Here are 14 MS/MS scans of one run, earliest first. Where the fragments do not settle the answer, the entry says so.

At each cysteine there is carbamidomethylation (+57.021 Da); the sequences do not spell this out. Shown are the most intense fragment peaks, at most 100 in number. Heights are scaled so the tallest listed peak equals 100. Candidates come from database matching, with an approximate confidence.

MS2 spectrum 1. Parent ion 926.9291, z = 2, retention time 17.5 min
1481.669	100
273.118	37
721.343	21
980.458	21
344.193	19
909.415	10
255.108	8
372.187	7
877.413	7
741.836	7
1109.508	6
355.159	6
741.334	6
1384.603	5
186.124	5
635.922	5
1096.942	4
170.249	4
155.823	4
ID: QSGVYRDAAQSEEAGER - possible, 60%
Fragment matches:
- 1481.669: y13
- 741.334: y13++
- 273.118: b3
- 372.187: b4
- 877.413: b8
- 255.108: b3-H2O
- 355.159: b4-NH3
- 344.193: a4
- 741.836: y13++ M+1

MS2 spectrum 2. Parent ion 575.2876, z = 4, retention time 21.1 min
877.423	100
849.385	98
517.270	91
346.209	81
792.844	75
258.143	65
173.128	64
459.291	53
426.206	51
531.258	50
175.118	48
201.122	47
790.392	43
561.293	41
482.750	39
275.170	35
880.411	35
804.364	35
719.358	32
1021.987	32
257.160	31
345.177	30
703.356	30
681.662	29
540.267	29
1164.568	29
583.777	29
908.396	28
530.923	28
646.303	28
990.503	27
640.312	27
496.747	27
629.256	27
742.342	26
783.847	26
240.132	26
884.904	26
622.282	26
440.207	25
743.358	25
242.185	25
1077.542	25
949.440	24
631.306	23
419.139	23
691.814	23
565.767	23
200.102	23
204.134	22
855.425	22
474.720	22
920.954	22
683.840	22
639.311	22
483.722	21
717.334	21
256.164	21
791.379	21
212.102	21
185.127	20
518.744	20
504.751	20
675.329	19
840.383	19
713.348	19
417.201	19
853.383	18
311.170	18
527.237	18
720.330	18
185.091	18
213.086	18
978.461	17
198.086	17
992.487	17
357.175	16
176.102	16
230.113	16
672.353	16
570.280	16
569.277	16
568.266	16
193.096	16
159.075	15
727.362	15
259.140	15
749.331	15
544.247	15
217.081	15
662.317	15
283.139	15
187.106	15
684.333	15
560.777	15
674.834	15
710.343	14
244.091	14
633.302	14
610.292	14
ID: AALSDGQRPTHSSLSSEDIAQK - confident, 99%
Mods: none
Share of listed intensity explained: 28%
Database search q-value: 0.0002
Fragment matches:
- 275.170: y2
- 346.209: y3
- 459.291: y4
- 703.356: y6
- 790.392: y7
- 877.423: y8
- 990.503: y9
- 1077.542: y10
- 1164.568: y11
- 920.954: y17++
- 978.461: y18++
- 1021.987: y19++
- 681.662: y19+++
- 719.358: y20+++
- 256.164: b3
- 675.329: b20+++
- 257.160: y2-H2O
- 258.143: y2-NH3
- 440.207: b5-H2O
- 646.303: b13-NH3++
- 419.139: int SSED

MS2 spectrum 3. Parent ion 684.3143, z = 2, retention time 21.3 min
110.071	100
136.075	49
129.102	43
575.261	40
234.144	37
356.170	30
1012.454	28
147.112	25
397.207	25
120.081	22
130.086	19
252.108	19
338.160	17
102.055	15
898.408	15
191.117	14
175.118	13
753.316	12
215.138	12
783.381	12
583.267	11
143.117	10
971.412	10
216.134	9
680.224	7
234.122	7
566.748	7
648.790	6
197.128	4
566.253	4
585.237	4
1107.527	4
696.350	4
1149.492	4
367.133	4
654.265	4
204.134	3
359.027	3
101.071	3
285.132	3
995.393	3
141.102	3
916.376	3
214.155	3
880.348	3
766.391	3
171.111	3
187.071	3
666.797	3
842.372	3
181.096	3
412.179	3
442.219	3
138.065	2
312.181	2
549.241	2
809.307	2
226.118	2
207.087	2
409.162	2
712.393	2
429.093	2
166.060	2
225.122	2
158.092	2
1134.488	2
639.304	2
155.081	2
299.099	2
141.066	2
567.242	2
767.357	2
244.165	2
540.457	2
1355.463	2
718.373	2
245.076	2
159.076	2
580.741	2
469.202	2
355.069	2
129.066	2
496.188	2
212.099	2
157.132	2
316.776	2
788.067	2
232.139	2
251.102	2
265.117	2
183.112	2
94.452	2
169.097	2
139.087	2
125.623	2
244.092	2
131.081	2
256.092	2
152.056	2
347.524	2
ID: AFHNDSLGEYSK - confident, 99%
Mods: none
Share of listed intensity explained: 76%
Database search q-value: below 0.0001
Fragment matches:
- 147.112: y1
- 234.144: y2
- 397.207: y3
- 583.267: y5
- 696.350: y6
- 783.381: y7
- 898.408: y8
- 1012.454: y9
- 1149.492: y10
- 575.261: y10++
- 648.790: y11++
- 356.170: b3
- 585.237: b5
- 842.372: b8
- 971.412: b9
- 1134.488: b10
- 129.102: y1-H2O
- 130.086: y1-NH3
- 216.134: y2-H2O
- 566.253: y10-H2O++
- 566.748: y10-NH3++
- 338.160: b3-H2O
- 654.265: b6-H2O
- 191.117: a2
- 143.117: int LG-CO
- 159.076: int GE-CO
- 171.111: int LG
- 187.071: int GE
- 251.102: int YS
- 252.108: int HN
- 285.132: int FH
- 367.133: int HND
- 102.055: immonium E
- 110.071: immonium H
- 120.081: immonium F
- 136.075: immonium Y

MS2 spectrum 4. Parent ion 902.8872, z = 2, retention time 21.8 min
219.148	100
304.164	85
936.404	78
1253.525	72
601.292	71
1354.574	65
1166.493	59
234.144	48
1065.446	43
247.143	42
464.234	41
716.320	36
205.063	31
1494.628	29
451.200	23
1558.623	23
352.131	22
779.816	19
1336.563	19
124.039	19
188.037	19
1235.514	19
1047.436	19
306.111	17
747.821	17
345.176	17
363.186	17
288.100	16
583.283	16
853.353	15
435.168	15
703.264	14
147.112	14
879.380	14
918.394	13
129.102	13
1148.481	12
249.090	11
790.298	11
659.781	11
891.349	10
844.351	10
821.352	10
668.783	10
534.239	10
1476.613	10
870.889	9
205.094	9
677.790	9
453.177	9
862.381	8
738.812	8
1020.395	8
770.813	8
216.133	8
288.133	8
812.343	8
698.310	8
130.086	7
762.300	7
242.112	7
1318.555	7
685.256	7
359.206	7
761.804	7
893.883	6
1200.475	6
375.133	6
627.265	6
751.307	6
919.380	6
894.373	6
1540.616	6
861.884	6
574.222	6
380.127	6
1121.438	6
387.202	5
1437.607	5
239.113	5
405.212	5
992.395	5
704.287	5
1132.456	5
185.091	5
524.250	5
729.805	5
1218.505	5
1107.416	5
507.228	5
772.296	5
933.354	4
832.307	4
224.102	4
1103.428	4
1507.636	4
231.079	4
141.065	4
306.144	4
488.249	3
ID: VFGM(+15.99)TSTEGYDHTESK - confident, 99%
Mods: oxidation on M4
Share of listed intensity explained: 81%
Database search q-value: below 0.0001
Fragment matches:
- 147.112: y1
- 234.144: y2
- 363.186: y3
- 464.234: y4
- 601.292: y5
- 716.320: y6
- 879.380: y7
- 936.404: y8
- 1065.446: y9
- 1166.493: y10
- 1253.525: y11
- 627.265: y11++
- 1354.574: y12
- 677.790: y12++
- 751.307: y13++
- 1558.623: y14
- 779.816: y14++
- 853.353: y15++
- 247.143: b2
- 304.164: b3
- 451.200: b4
- 129.102: y1-H2O
- 130.086: y1-NH3
- 216.133: y2-H2O
- 345.176: y3-H2O
- 583.283: y5-H2O
- 698.310: y6-H2O
- 918.394: y8-H2O
- 919.380: y8-NH3
- 1047.436: y9-H2O
- 1148.481: y10-H2O
- 1235.514: y11-H2O
- 1336.563: y12-H2O
- 668.783: y12-H2O++
- 1437.607: y13-CH4SO
- 1494.628: y14-CH4SO
- 1540.616: y14-H2O
- 747.821: y14-CH4SO++
- 770.813: y14-H2O++
- 821.352: y15-CH4SO++
- 844.351: y15-H2O++
- 387.202: b4-CH4SO
- 488.249: b5-CH4SO
- 534.239: b5-H2O
- 1507.636: b14-CH4SO
- 219.148: a2
- 870.889: prec-CH4SO++
- 893.883: prec-H2O++
- 894.373: prec-NH3++
- 205.063: int GM(+15.99)
- 205.094: int FG
- 231.079: int M(+15.99)T-H2O
- 239.113: int HT
- 249.090: int M(+15.99)T
- 288.100: int GM(+15.99)T-H2O
- 306.111: int GM(+15.99)T
- 352.131: int FGM(+15.99)
- 453.177: int FGM(+15.99)T

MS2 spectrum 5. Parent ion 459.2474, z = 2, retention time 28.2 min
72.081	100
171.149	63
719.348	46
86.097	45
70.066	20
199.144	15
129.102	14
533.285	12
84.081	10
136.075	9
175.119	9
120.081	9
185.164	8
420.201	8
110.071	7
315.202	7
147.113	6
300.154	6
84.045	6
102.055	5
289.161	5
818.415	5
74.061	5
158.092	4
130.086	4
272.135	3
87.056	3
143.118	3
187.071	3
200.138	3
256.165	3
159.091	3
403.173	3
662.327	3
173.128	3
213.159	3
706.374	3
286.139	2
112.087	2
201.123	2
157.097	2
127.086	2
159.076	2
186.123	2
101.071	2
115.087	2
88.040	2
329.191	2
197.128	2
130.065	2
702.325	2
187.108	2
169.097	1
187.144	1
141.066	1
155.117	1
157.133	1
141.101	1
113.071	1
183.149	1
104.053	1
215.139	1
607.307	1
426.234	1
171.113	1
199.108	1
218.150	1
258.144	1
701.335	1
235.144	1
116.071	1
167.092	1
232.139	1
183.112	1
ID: VVGELMGGR - confident, 99%
Mods: none
Share of listed intensity explained: 72%
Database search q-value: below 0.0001
Fragment matches:
- 175.119: y1
- 232.139: y2
- 289.161: y3
- 420.201: y4
- 533.285: y5
- 662.327: y6
- 719.348: y7
- 818.415: y8
- 199.144: b2
- 256.165: b3
- 158.092: y1-NH3
- 272.135: y3-NH3
- 403.173: y4-NH3
- 701.335: y7-H2O
- 702.325: y7-NH3
- 171.149: a2
- 129.102: int VG-CO
- 157.097: int VG
- 159.076: int GE-CO
- 187.071: int GE
- 286.139: int VGE
- 300.154: int GEL
- 72.081: immonium V
- 84.045: immonium E-H2O
- 86.097: immonium L/I
- 102.055: immonium E
- 104.053: immonium M
- 112.087: immonium R-NH3

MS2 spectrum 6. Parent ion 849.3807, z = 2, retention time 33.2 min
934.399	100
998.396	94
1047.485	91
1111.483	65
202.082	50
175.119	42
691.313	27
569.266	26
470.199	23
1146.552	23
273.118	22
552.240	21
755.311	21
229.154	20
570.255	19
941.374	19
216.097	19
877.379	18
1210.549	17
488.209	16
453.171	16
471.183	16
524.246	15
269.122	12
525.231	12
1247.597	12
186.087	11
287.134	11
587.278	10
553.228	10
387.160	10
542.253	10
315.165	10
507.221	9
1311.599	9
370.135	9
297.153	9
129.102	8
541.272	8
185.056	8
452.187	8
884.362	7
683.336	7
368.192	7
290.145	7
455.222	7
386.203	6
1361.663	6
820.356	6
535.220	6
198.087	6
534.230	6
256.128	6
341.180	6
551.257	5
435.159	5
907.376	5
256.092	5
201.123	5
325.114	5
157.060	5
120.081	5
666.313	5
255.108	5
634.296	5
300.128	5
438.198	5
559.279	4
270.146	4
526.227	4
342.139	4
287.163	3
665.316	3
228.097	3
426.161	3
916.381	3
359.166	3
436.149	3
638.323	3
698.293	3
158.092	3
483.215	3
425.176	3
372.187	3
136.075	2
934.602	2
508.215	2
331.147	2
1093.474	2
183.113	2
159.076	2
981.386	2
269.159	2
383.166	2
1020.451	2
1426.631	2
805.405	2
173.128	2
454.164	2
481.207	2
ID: SNANTVIGGEGGGFM(+15.99)DR - confident, 99%
Mods: oxidation on M15
Share of listed intensity explained: 76%
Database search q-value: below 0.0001
Fragment matches:
- 175.119: y1
- 290.145: y2
- 698.293: y6
- 755.311: y7
- 884.362: y8
- 941.374: y9
- 998.396: y10
- 1111.483: y11
- 1210.549: y12
- 1311.599: y13
- 202.082: b2
- 273.118: b3
- 387.160: b4
- 488.209: b5
- 587.278: b6
- 158.092: y1-NH3
- 634.296: y6-CH4SO
- 691.313: y7-CH4SO
- 820.356: y8-CH4SO
- 877.379: y9-CH4SO
- 934.399: y10-CH4SO
- 1047.485: y11-CH4SO
- 1093.474: y11-H2O
- 1146.552: y12-CH4SO
- 1247.597: y13-CH4SO
- 185.056: b2-NH3
- 255.108: b3-H2O
- 256.092: b3-NH3
- 370.135: b4-NH3
- 470.199: b5-H2O
- 471.183: b5-NH3
- 569.266: b6-H2O
- 570.255: b6-NH3
- 683.336: b7-NH3
- 359.166: a4
- 559.279: a6
- 173.128: int TV-CO
- 183.113: int TV-H2O
- 186.087: int NA
- 198.087: int NT-H2O
- 201.123: int TV
- 216.097: int NT
- 269.122: int ANT-H2O
- 287.134: int ANT
- 297.153: int NTV-H2O
- 300.128: int NAN
- 315.165: int NTV
- 386.203: int ANTV
- 120.081: immonium F

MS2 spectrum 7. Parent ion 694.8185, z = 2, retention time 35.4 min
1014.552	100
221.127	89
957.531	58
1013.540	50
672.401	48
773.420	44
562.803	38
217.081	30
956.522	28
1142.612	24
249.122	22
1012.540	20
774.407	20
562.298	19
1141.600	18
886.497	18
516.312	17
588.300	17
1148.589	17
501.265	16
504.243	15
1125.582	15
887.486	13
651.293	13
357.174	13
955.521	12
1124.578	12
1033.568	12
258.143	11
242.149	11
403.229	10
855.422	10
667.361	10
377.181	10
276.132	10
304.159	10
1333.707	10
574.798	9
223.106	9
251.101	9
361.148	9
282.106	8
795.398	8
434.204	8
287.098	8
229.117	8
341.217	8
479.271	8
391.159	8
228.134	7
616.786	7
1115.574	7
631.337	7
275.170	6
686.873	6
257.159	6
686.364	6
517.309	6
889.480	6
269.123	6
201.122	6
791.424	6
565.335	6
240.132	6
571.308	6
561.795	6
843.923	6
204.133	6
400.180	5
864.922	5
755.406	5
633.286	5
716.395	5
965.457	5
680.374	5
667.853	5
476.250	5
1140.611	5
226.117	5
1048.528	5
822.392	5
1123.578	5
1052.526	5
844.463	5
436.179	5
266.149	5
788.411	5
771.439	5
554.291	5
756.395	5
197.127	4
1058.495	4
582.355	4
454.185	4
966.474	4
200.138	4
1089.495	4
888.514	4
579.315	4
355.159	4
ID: QDQEDLEQVER - probable, 90%
Mods: none
Share of listed intensity explained: 6%
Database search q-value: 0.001
Fragment matches:
- 304.159: y2
- 403.229: y3
- 773.420: y6
- 755.406: y6-H2O
- 756.395: y6-NH3

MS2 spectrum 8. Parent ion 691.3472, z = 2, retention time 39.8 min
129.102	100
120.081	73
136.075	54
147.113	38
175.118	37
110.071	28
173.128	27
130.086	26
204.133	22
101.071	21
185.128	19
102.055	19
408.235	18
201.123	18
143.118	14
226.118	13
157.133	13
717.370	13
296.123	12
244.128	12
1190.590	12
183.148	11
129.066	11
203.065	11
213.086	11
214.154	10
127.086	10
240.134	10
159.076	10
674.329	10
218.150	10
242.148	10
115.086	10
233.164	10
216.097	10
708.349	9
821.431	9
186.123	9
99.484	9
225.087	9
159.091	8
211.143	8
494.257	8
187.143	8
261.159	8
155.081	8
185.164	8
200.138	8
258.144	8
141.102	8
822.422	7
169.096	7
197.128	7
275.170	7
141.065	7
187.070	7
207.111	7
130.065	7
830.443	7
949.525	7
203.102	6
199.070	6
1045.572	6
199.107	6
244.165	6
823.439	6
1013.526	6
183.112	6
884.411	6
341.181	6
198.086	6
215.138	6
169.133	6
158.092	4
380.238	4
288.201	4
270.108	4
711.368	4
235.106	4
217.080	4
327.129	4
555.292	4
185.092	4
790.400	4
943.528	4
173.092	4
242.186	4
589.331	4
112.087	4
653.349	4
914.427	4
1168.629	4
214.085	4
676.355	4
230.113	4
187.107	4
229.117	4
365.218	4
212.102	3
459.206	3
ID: SDTEKLVDEFAK - confident, 99%
Mods: none
Share of listed intensity explained: 31%
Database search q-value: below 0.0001
Fragment matches:
- 147.113: y1
- 218.150: y2
- 365.218: y3
- 494.257: y4
- 708.349: y6
- 821.431: y7
- 949.525: y8
- 203.065: b2
- 674.329: b6
- 129.102: y1-H2O
- 130.086: y1-NH3
- 200.138: y2-H2O
- 201.123: y2-NH3
- 102.055: immonium E
- 120.081: immonium F

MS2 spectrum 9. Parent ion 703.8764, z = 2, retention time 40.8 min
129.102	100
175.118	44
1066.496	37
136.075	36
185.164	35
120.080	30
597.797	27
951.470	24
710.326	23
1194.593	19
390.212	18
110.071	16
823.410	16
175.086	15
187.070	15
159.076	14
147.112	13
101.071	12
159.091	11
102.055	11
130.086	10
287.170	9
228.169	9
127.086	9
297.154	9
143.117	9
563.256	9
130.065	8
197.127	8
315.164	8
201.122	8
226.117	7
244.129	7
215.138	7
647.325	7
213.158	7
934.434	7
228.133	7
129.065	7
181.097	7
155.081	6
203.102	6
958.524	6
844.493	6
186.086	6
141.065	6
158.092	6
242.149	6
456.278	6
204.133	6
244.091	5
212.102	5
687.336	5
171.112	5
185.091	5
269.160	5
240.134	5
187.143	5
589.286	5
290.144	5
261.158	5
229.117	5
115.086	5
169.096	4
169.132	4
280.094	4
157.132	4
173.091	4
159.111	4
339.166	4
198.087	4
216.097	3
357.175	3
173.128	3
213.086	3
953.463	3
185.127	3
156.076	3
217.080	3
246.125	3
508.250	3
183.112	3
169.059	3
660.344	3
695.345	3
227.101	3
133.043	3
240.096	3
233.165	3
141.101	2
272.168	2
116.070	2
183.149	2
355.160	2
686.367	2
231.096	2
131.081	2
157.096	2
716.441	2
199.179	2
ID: IVKDQLFCLDR - confident, 99%
Mods: only the fixed ones
Share of listed intensity explained: 36%
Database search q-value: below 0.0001
Fragment matches:
- 175.118: y1
- 290.144: y2
- 563.256: y4
- 710.326: y5
- 823.410: y6
- 951.470: y7
- 1066.496: y8
- 1194.593: y9
- 597.797: y9++
- 647.325: y10++
- 213.158: b2
- 456.278: b4
- 844.493: b7
- 158.092: y1-NH3
- 934.434: y7-NH3
- 589.286: y9-NH3++
- 185.164: a2
- 357.175: int DQL
- 101.071: immonium Q
- 120.080: immonium F
- 133.043: immonium C(cam)

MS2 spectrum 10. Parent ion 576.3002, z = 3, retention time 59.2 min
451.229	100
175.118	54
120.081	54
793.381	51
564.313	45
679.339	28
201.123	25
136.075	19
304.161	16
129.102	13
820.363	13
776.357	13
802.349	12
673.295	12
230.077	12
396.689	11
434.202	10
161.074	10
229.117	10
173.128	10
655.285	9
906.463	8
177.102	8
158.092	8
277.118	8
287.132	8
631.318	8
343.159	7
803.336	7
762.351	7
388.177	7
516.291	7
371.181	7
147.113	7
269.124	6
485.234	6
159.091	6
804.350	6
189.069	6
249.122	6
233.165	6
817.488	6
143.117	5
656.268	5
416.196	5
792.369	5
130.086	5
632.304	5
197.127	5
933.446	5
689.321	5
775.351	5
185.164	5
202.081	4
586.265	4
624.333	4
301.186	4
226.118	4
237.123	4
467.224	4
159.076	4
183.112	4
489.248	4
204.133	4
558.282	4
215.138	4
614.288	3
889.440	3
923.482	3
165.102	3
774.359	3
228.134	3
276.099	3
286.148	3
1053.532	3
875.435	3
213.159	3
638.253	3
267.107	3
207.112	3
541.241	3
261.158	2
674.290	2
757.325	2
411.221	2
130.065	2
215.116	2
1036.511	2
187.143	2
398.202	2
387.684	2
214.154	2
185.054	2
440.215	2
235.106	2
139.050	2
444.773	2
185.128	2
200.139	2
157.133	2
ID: LAISFM(+15.99)NLGLAEFER - probable, 95%
Mods: oxidation on M6
Share of listed intensity explained: 50%
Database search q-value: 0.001
Fragment matches:
- 175.118: y1
- 304.161: y2
- 451.229: y3
- 226.118: y3++
- 185.128: b2
- 679.339: b6
- 793.381: b7
- 906.463: b8
- 158.092: y1-NH3
- 286.148: y2-H2O
- 287.132: y2-NH3
- 434.202: y3-NH3
- 776.357: b7-NH3
- 889.440: b8-NH3
- 157.133: a2
- 173.128: int IS-CO
- 183.112: int IS-H2O
- 200.139: int NL-CO
- 201.123: int IS
- 207.112: int SF-CO
- 228.134: int NL
- 235.106: int SF
- 249.122: int EF-CO
- 277.118: int EF
- 120.081: immonium F

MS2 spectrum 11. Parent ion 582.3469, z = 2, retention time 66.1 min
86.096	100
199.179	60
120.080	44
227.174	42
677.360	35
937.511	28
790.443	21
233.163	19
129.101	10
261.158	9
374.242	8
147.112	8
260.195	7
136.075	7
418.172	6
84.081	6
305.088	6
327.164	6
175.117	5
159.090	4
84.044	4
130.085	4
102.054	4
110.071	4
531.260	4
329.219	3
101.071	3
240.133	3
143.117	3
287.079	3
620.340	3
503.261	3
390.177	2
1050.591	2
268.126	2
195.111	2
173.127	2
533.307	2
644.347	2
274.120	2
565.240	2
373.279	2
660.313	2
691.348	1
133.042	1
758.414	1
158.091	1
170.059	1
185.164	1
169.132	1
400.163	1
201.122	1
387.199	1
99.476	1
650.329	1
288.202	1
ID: LLFLGSCILK - confident, 99%
Mods: only the fixed ones
Share of listed intensity explained: 84%
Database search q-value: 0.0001
Fragment matches:
- 147.112: y1
- 260.195: y2
- 373.279: y3
- 533.307: y4
- 620.340: y5
- 677.360: y6
- 790.443: y7
- 937.511: y8
- 1050.591: y9
- 227.174: b2
- 374.242: b3
- 129.101: y1-H2O
- 130.085: y1-NH3
- 199.179: a2
- 233.163: int LF-CO
- 261.158: int LF
- 274.120: int CI
- 287.079: int GSC-H2O
- 305.088: int GSC
- 418.172: int LGSC
- 84.081: immonium K-NH3
- 86.096: immonium L/I
- 120.080: immonium F
- 133.042: immonium C(cam)

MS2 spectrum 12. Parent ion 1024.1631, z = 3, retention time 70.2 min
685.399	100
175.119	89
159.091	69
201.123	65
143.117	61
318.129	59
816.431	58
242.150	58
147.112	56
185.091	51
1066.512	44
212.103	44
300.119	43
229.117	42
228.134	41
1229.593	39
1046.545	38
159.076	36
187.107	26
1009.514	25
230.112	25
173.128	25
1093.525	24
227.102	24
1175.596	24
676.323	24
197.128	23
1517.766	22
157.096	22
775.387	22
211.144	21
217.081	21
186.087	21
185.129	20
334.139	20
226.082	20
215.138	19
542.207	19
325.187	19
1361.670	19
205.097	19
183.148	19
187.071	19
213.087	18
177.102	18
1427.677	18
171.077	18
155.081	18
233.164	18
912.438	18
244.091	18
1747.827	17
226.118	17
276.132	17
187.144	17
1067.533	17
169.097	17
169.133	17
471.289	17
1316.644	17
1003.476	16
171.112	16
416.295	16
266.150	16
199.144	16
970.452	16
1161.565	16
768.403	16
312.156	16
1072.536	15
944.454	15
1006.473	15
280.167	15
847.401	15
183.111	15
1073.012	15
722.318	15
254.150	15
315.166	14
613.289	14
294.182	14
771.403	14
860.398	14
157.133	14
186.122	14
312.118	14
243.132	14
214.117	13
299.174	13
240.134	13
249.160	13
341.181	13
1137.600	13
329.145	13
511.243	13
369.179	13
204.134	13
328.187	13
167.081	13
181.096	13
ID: TTDVTGSITQFTADDGSVVEMVMPGDRIK - probable, 90%
Mods: none
Share of listed intensity explained: 22%
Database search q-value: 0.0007
Fragment matches:
- 147.112: y1
- 416.295: y3
- 685.399: y6
- 816.431: y7
- 1046.545: y9
- 1175.596: y10
- 1517.766: y14
- 1747.827: y16
- 318.129: b3
- 775.387: b8
- 185.091: b2-H2O
- 300.119: b3-H2O
- 328.187: int VVE

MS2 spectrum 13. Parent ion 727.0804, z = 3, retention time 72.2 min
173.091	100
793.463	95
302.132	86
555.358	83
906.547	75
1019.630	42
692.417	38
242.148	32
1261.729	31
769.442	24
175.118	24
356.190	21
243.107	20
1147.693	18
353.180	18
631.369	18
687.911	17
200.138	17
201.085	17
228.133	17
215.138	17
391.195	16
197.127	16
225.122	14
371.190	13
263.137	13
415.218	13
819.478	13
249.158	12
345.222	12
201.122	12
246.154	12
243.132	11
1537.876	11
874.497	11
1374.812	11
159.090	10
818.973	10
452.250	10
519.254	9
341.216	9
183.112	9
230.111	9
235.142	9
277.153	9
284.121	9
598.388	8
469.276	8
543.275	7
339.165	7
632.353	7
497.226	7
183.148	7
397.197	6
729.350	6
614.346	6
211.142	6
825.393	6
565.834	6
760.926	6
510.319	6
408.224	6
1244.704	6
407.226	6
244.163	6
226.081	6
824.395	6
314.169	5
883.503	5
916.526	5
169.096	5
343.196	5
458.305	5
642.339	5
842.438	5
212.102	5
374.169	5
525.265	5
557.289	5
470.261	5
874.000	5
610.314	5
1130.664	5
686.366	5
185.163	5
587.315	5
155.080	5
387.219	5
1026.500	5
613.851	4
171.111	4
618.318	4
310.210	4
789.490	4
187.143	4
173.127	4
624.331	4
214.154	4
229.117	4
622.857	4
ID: TAELQVYLNQLITHPIVAR - confident, 99%
Mods: none
Share of listed intensity explained: 85%
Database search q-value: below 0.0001
Fragment matches:
- 175.118: y1
- 246.154: y2
- 345.222: y3
- 458.305: y4
- 555.358: y5
- 692.417: y6
- 793.463: y7
- 906.547: y8
- 1019.630: y9
- 510.319: y9++
- 1147.693: y10
- 1261.729: y11
- 631.369: y11++
- 1374.812: y12
- 687.911: y12++
- 1537.876: y13
- 769.442: y13++
- 818.973: y14++
- 173.091: b2
- 302.132: b3
- 415.218: b4
- 543.275: b5
- 642.339: b6
- 1130.664: y10-NH3
- 565.834: y10-NH3++
- 1244.704: y11-NH3
- 622.857: y11-NH3++
- 760.926: y13-NH3++
- 874.000: y15-H2O++
- 874.497: y15-NH3++
- 155.080: b2-H2O
- 284.121: b3-H2O
- 525.265: b5-H2O
- 624.331: b6-H2O
- 387.219: a4
- 614.346: a6
- 171.111: int VA
- 183.148: int PI-CO
- 187.143: int IT-CO
- 197.127: int IT-H2O
- 200.138: int QV-CO
- 201.085: int AE
- 211.142: int PI
- 214.154: int LQ-CO
- 215.138: int IT
- 225.122: int EL-H2O
- 228.133: int QV
- 235.142: int VY-CO
- 242.148: int LQ
- 243.107: int NQ
- 243.132: int EL
- 249.158: int YL-CO
- 263.137: int VY
- 277.153: int YL
- 310.210: int PIV
- 314.169: int AEL
- 341.216: int LQV
- 353.180: int ELQ-H2O
- 356.190: int LNQ
- 371.190: int ELQ
- 391.195: int QVY
- 469.276: int LNQL
- 470.261: int ELQV
- 519.254: int YLNQ
- 819.478: y14++ M+1

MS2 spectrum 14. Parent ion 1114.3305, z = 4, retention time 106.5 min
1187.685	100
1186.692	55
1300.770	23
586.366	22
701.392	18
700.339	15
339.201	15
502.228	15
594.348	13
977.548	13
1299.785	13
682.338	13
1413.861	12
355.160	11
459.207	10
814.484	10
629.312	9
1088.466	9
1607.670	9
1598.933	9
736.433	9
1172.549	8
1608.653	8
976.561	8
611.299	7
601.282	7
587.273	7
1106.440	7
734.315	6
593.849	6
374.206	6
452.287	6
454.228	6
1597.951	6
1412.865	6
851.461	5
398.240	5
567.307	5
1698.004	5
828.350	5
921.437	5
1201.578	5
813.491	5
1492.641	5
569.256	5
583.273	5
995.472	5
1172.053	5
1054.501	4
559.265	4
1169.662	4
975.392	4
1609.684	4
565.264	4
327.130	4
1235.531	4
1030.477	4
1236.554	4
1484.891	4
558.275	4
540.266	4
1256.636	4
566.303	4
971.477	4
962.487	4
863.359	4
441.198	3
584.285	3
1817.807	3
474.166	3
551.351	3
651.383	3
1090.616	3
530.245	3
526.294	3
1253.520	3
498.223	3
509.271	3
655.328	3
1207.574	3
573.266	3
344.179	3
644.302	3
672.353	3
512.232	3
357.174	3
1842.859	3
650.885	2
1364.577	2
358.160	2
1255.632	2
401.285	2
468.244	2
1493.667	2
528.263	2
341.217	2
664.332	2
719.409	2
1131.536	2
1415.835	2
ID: TELDVAAPQEFPNDM(+15.99)IFEQDPIQIVNAILPLYLNGQILR - probable, 90%
Mods: oxidation on M15
Share of listed intensity explained: 52%
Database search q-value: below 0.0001
Fragment matches:
- 401.285: y3
- 586.366: y5
- 813.491: y7
- 976.561: y8
- 1186.692: y10
- 593.849: y10++
- 1299.785: y11
- 1412.865: y12
- 1597.951: y14
- 344.179: b3
- 459.207: b4
- 558.275: b5
- 629.312: b6
- 1054.501: b10
- 1201.578: b11
- 1169.662: y10-NH3
- 1187.685: y21-NH3++
- 441.198: b4-H2O
- 540.266: b5-H2O
- 611.299: b6-H2O
- 682.338: b7-H2O
- 327.130: int PND
- 339.201: int PIQ
- 341.217: int QIV
- 355.160: int PQE
- 357.174: int DVAA
- 358.160: int ELD
- 374.206: int PLY
- 398.240: int IVNA
- 452.287: int PIQI
- 454.228: int QDPI
- 474.166: int PNDM(+15.99)
- 502.228: int PQEF
- 551.351: int PIQIV
- 734.315: int PNDM(+15.99)IF

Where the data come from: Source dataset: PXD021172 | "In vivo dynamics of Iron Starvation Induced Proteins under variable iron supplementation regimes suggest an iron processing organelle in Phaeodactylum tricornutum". The sample is from Phaeodactylum tricornutum. The sample: material: cells. The sample was digested using trypsin. The spectra were recorded on Q Exactive Plus.